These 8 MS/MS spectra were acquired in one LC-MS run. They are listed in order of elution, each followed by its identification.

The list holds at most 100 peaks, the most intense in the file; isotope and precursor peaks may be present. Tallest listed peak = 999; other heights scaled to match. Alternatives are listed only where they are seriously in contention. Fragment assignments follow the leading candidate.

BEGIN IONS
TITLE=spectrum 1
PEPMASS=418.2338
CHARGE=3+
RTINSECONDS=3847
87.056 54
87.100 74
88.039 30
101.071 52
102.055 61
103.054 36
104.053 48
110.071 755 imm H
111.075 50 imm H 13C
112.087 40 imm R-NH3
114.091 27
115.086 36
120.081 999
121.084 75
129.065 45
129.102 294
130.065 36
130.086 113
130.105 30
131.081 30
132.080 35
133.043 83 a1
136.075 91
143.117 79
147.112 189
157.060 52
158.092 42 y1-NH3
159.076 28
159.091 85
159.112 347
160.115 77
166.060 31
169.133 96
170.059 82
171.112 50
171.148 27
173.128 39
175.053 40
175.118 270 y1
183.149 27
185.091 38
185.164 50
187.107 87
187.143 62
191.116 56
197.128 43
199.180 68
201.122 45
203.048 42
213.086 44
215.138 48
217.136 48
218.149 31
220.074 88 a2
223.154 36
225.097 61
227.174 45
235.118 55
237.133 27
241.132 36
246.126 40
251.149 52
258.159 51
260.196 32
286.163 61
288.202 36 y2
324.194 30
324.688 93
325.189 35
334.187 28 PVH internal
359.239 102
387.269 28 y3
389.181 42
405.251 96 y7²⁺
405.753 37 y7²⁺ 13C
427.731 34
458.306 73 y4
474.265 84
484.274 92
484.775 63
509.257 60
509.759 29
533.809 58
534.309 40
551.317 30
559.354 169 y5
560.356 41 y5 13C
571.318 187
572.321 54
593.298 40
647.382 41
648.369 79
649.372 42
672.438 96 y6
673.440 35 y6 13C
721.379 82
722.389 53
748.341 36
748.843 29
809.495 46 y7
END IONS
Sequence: C(cam)SPVHLTAVIR [very high]
Modifications: carbamidomethylation on C1
Theoretical neutral mass: 1251.6758 Da
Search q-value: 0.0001
From protein: Multiple inositol polyphosphate phosphatase 1 (MINPP1, A0A671XJ46)

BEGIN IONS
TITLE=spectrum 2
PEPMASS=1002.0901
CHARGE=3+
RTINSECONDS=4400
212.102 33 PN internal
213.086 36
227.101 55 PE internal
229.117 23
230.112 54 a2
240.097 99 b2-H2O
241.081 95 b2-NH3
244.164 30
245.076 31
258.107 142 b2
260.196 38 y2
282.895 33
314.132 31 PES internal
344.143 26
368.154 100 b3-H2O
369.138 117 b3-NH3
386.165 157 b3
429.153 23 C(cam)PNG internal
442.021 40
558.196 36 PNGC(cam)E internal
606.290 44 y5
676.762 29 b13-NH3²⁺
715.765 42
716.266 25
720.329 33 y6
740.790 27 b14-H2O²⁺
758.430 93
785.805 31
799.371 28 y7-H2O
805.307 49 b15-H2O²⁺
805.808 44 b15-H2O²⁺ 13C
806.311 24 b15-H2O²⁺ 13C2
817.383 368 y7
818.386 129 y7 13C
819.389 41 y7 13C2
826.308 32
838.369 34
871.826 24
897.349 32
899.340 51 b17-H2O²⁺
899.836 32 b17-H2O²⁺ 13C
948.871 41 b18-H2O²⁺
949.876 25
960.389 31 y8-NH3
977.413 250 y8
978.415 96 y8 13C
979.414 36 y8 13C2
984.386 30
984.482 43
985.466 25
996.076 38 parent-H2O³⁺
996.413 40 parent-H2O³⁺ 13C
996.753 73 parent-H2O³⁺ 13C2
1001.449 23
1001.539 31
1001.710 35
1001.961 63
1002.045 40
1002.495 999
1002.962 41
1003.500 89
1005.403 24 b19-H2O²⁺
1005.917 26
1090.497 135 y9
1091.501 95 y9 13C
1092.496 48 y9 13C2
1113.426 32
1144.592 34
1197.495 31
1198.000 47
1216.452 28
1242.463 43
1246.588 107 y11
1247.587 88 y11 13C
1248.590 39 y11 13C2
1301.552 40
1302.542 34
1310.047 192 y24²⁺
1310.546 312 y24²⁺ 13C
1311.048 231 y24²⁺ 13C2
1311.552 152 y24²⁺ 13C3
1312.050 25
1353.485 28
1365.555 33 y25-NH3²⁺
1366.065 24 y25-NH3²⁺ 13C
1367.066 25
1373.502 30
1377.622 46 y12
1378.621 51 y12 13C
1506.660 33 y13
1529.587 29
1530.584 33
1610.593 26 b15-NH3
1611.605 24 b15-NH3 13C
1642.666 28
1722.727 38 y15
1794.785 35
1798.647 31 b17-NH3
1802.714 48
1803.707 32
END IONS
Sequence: QEQPESGGC(cam)THASEEMGVLC(cam)PNGC(cam)ELK [very high]
Modifications: carbamidomethylation on C9, carbamidomethylation on C20 and carbamidomethylation on C24
Theoretical neutral mass: 3003.2467 Da
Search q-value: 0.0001
From protein: Fibrinogen beta chain (fgb, A0A671UJ46)

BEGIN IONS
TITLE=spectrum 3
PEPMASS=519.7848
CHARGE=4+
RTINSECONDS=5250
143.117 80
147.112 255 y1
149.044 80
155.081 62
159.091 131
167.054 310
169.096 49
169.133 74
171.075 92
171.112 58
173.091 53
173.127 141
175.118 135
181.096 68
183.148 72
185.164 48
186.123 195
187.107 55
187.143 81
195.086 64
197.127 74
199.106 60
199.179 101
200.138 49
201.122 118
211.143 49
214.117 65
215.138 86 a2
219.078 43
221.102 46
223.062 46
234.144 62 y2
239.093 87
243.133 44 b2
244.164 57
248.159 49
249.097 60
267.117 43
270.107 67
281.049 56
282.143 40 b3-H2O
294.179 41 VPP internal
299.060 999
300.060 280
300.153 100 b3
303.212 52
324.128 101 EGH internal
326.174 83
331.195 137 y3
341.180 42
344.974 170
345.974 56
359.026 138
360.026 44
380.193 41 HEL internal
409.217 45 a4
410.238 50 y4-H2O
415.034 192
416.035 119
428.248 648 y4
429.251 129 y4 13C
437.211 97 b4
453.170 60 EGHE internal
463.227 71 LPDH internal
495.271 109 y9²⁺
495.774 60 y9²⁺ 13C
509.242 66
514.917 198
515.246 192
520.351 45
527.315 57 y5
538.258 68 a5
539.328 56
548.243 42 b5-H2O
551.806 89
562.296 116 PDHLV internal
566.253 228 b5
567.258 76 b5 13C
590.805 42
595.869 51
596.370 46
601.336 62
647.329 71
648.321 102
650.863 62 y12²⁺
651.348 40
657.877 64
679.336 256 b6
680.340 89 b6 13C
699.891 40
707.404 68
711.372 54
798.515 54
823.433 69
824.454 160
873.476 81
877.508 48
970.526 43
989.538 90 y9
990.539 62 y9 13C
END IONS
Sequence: LEGHELPPTLPDHLVPPSK [very high]
Modifications: none
Theoretical neutral mass: 2075.1051 Da
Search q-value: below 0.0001
From protein: EH domain-containing protein 1 (EHD1, A0A671WGY5)

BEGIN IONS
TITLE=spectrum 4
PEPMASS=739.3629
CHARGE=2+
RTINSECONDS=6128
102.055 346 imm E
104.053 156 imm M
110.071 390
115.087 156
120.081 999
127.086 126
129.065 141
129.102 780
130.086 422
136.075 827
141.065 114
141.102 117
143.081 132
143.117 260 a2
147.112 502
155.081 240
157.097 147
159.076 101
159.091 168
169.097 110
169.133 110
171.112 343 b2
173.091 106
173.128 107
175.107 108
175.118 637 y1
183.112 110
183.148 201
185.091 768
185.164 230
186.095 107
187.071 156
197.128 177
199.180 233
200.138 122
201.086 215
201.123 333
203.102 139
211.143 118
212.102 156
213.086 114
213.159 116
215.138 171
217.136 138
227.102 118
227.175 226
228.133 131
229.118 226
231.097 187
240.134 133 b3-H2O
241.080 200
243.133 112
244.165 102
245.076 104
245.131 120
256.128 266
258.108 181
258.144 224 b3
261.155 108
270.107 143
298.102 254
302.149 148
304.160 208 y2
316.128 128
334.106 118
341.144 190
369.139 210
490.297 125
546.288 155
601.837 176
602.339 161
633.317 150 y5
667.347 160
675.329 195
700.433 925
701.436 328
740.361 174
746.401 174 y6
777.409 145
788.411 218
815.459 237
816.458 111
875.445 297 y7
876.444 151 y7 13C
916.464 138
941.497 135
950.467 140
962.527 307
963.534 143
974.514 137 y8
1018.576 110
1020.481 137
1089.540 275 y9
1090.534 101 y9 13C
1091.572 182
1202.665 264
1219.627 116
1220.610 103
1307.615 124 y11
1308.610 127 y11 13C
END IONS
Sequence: VASMDVELTVEER [high]
Modifications: none
Theoretical neutral mass: 1476.7130 Da
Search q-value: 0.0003
From protein: 14-3-3 protein epsilon (LOC115593449, A0A671W001)

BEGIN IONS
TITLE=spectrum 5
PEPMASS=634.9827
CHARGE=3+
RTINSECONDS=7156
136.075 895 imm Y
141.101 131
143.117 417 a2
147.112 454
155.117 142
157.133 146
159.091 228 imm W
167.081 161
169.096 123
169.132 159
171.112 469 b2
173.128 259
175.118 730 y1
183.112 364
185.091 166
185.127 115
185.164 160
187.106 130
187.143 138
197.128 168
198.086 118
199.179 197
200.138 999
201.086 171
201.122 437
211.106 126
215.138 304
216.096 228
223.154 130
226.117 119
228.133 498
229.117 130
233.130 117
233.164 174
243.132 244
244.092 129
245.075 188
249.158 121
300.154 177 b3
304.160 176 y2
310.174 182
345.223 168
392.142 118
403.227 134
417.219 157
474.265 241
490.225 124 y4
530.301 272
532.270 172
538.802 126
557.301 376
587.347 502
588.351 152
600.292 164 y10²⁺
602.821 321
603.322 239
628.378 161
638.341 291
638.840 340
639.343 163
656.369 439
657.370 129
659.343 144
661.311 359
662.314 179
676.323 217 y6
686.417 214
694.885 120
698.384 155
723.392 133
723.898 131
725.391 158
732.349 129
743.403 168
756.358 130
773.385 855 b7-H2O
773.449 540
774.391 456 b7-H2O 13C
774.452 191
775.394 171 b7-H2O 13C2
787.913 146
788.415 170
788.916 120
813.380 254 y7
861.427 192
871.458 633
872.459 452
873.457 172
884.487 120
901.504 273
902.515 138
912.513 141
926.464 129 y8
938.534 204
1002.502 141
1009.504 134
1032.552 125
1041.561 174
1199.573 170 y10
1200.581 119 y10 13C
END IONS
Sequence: VAELYQSWLHSVGEER [very high]
Modifications: none
Theoretical neutral mass: 1901.9272 Da
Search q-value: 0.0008
From protein: Nuclear prelamin A recognition factor-like protein (CIAO3, A0A671YFW0)
Probable second peptide in the scan: RIESAVSQMQSVIELGR [z=3] - 345.223 y3; 474.265 y4; 557.301 b5; 587.347 y5; 656.369 b6; 686.417 y6; 743.403 b7; 773.449 y7; 871.458 b8; 901.504 y8; 1002.502 b9; 1032.552 y9

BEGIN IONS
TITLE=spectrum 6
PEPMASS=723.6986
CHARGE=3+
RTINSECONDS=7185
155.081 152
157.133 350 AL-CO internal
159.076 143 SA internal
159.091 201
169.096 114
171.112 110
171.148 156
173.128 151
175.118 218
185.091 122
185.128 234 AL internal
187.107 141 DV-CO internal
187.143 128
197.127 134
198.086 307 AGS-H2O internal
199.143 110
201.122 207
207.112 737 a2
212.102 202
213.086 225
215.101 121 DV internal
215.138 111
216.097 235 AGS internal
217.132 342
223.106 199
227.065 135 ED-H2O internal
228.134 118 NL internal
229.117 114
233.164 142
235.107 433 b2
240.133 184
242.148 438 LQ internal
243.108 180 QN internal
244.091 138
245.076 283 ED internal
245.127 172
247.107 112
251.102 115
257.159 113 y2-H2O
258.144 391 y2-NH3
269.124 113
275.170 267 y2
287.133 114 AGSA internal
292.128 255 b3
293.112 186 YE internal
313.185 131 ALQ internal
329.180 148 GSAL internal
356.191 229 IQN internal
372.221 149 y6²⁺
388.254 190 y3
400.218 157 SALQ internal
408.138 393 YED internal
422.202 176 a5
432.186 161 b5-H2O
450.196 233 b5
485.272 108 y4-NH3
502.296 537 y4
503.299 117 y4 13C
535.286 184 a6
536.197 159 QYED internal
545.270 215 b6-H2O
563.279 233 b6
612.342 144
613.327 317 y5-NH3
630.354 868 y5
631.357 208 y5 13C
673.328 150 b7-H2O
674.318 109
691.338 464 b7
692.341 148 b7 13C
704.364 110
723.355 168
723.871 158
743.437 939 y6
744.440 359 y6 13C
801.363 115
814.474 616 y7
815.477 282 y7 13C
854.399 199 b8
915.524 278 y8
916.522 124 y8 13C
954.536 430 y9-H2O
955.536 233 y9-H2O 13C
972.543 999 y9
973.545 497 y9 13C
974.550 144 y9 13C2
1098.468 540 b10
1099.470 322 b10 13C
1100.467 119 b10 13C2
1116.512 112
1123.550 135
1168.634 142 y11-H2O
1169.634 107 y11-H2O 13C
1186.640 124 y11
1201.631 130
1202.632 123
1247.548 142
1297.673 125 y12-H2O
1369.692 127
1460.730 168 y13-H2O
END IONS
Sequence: YAGSALQYEDVGTAIQNLQK [very high]
Modifications: none
Theoretical neutral mass: 2168.0750 Da
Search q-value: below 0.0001
From protein: Vacuolar protein sorting-associated protein VTA1 homolog (VTA1, A0A671TWW8)

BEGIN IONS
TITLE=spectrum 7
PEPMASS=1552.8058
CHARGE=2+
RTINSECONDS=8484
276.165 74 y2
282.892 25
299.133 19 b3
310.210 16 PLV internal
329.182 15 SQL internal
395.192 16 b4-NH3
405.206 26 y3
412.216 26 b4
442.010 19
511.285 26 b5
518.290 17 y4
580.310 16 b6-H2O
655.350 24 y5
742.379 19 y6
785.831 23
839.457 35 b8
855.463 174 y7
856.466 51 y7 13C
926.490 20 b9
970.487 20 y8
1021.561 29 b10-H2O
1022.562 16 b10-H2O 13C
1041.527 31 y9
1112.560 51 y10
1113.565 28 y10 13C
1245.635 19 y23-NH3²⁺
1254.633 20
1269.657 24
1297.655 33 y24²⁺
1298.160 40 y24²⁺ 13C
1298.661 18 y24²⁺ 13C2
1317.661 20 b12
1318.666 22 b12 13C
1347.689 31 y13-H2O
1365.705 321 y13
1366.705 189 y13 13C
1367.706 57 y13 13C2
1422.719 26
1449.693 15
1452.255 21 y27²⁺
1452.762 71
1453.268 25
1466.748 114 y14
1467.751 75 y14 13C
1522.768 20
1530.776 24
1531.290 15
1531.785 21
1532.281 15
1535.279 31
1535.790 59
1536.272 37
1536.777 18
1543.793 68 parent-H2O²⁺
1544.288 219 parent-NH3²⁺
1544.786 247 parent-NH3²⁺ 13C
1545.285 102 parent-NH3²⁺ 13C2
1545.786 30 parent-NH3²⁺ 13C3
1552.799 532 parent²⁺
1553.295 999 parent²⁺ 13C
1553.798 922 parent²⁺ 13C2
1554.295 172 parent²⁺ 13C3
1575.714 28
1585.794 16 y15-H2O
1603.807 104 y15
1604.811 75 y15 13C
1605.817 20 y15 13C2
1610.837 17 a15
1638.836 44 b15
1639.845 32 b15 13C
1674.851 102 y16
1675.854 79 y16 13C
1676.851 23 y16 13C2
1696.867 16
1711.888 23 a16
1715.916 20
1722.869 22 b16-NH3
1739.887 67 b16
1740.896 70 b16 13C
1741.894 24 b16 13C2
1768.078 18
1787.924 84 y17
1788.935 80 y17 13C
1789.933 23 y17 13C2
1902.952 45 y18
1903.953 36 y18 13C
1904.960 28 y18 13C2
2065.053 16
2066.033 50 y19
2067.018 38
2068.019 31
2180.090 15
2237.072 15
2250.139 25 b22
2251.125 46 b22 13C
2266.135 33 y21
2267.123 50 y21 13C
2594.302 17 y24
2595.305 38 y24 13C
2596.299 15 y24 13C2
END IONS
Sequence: NSPLVSQLSLYDIAHTPGVAADLSHIETR [very high]
Modifications: none
Theoretical neutral mass: 3103.5938 Da
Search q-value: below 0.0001
From protein: Malate dehydrogenase (MDH2, A0A671X6Z0)

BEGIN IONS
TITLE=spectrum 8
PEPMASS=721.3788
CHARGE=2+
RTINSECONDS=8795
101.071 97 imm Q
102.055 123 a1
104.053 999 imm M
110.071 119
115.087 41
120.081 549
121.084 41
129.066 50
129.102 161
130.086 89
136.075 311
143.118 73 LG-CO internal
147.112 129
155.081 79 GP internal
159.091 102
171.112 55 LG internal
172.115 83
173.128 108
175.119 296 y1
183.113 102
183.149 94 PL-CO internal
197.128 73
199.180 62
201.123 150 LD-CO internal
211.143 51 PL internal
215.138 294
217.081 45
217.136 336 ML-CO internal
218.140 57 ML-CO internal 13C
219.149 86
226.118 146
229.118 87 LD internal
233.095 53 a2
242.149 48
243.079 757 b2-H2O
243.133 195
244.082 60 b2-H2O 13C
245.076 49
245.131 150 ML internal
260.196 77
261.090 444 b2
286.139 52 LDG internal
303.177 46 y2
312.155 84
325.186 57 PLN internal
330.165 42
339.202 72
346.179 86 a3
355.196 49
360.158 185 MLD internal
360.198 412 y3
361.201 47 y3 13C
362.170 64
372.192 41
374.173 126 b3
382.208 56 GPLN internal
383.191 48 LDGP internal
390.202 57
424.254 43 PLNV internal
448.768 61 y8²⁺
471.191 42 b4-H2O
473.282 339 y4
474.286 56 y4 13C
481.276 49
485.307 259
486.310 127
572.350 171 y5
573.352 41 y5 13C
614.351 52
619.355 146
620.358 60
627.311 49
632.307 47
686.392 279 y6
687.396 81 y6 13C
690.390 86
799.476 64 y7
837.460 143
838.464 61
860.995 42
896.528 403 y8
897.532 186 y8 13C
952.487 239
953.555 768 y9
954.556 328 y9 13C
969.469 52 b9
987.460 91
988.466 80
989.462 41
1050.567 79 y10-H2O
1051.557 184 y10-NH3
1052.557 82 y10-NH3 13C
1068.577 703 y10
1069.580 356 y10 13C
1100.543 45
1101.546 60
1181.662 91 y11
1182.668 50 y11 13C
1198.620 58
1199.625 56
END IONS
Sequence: (ac)-SMLDGPLNVLGQR [very high]
Modifications: acetylation on the N-terminus
Theoretical neutral mass: 1440.7395 Da
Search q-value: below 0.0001
From protein: T-complex protein 1 subunit alpha (TCP1, A0A671UZ95)

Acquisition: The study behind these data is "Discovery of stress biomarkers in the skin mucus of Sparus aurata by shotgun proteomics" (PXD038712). Species of origin: Sparus aurata. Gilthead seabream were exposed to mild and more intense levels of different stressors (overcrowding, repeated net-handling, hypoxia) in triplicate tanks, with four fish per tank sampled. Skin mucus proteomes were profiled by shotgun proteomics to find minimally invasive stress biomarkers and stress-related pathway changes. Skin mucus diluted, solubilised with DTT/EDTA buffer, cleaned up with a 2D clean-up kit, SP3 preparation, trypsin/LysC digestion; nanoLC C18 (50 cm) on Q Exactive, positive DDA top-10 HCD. Conditions of this sample: material: skin mucus; treatment: hypoxia. Digestion protease: trypsin. The experiment used Q Exactive as its mass spectrometer.